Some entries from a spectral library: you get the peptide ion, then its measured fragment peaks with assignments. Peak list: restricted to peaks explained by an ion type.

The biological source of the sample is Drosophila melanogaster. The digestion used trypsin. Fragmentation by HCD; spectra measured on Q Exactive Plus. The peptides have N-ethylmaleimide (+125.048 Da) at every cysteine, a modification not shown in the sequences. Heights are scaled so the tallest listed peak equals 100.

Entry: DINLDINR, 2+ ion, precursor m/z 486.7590
86.097	28	imm(L/I)
87.056	5	imm(N)
88.040	14	a(1)
175.119	9	y(1)
200.139	9	internal IN-CO
201.124	100	a(2)
228.134	6	internal IN
229.118	19	b(2)
272.136	2	y(2)-NH3
289.162	4	y(2)
343.161	12	b(3)
372.704	2	y(6) 2+
402.246	14	y(3)
517.273	25	y(4)
630.357	15	y(5)
727.373	12	y(6)-NH3
744.400	47	y(6)
Assignment confidence: firm

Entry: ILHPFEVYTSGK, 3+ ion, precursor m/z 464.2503
102.055	15	imm(E)
110.072	44	imm(H)
120.081	27	imm(F)
129.102	33	y(1)-H2O
130.086	11	y(1)-NH3
136.076	100	imm(Y)
147.113	20	y(1)
186.124	9	y(2)-H2O
199.181	8	a(2)
204.134	26	y(2)
217.134	7	internal PF-CO
223.156	9	internal LH-CO
227.176	4	b(2)
235.119	7	internal HP
237.123	4	internal YT-CO
245.128	6	internal PF
251.150	37	internal LH
265.118	6	internal YT
278.142	8	y(5) 2+
291.166	46	y(3)
364.234	49	b(3)
369.203	7	b(6) 2+
374.171	17	internal PFE
374.203	4	y(4)-H2O
392.214	61	y(4)
505.252	4	y(9)-H2O 2+
511.230	4	internal HPFE
537.267	9	y(5)-H2O
555.278	60	y(5)
573.784	7	y(10)-H2O 2+
582.791	5	y(10) 2+
608.356	12	b(5)
654.346	16	y(6)
709.404	5	a(6)
737.399	48	b(6)
783.389	7	y(7)
808.471	5	a(7)
836.466	20	b(7)
1009.500	6	y(9)-H2O
1027.509	23	y(9)
Assignment confidence: firm

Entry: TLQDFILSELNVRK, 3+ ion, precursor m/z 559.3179
120.081	10	imm(F)
129.102	2	y(1)-H2O
147.113	2	y(1)
187.144	100	a(2)
199.072	2	internal SE-H2O
199.180	2	internal IL-CO
215.139	16	b(2)
217.082	2	internal SE
227.176	2	internal IL
233.165	3	internal FI-CO
235.108	4	internal DF-CO
242.151	2	internal LQ
243.134	1	internal EL
244.093	11	internal QD
261.160	2	internal FI
263.103	8	internal DF
303.214	3	y(2)
315.209	1	y(5) 2+
357.177	2	internal LQD
376.187	6	internal DFI
391.161	14	internal QDF
402.284	2	y(3)
423.246	4	y(7) 2+
479.788	10	y(8) 2+
489.270	2	internal DFIL
504.246	6	internal LQDF
516.327	9	y(4)
536.328	6	y(9) 2+
605.293	2	b(5)
609.864	6	y(10) 2+
629.410	10	y(5)
667.378	15	y(11) 2+
700.370	1	b(6)-H2O
722.401	15	y(12)-H2O 2+
722.896	26	y(12)-NH3 2+
731.407	25	y(12) 2+
758.452	9	y(6)
787.949	3	y(13) 2+
827.475	2	y(7)-H2O
828.465	1	y(7)-NH3
845.484	37	y(7)
940.556	2	y(8)-H2O
958.568	31	y(8)
1071.654	10	y(9)
1218.717	3	y(10)
1333.749	2	y(11)
Assignment confidence: firm

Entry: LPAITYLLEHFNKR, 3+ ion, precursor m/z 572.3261
120.081	9	imm(F)
136.076	6	imm(Y)
141.102	17	internal PA-CO
157.134	6	internal AI-CO
169.097	34	internal PA
175.119	12	y(1)
183.149	14	a(2)
185.128	4	internal AI
199.181	3	internal LL-CO
211.144	10	b(2)
215.139	3	internal IT
227.175	4	internal LL
237.123	4	internal TY-CO
265.118	4	internal TY
282.181	19	b(3)
286.176	2	internal AIT
351.195	8	y(5) 2+
360.192	2	internal ITY-H2O
367.270	6	a(4)
378.203	6	internal ITY
383.229	2	internal PAIT
395.266	3	b(4)
406.711	2	y(6)-H2O 2+
417.256	4	y(3)
472.259	5	y(7) 2+
491.289	3	internal ITYL
528.800	9	y(8) 2+
534.632	100	y(13) 3+
546.292	3	internal PAITY
564.325	8	y(4)
610.332	14	y(9) 2+
659.375	5	b(6)
660.857	54	y(10) 2+
701.384	15	y(5)
708.396	2	y(11)-H2O 2+
717.399	53	y(11) 2+
743.909	3	y(12)-H2O 2+
752.917	65	y(12) 2+
801.444	34	y(13) 2+
830.426	17	y(6)
943.511	15	y(7)
1056.592	8	y(8)
1219.657	5	y(9)
1320.711	4	y(10)
Assignment confidence: firm

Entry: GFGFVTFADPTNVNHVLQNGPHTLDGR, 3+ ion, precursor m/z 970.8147
205.097	15	b(2)
232.141	36	y(2)
262.119	27	b(3)
381.192	30	a(4)
409.188	21	b(4)
480.261	23	a(5)
508.256	11	b(5)
581.308	6	a(6)
609.303	7	b(6)
852.434	10	y(8)
942.438	6	b(9)
976.001	6	y(18)-H2O 2+
976.495	17	y(18)-NH3 2+
985.004	100	y(18) 2+
1034.006	8	y(19)-NH3 2+
1042.519	25	y(19) 2+
1078.037	35	y(20) 2+
1094.533	10	y(10)
1143.064	6	y(21)-NH3 2+
1151.570	40	y(21) 2+
1193.094	7	y(22)-H2O 2+
1193.584	20	y(22)-NH3 2+
1202.095	76	y(22) 2+
1207.618	17	y(11)
1243.120	8	y(23)-NH3 2+
1251.630	24	y(23) 2+
1306.684	7	y(12)
1443.746	6	y(13)
1444.749	7	y(13) isotope
1557.793	7	y(14)
Assignment confidence: firm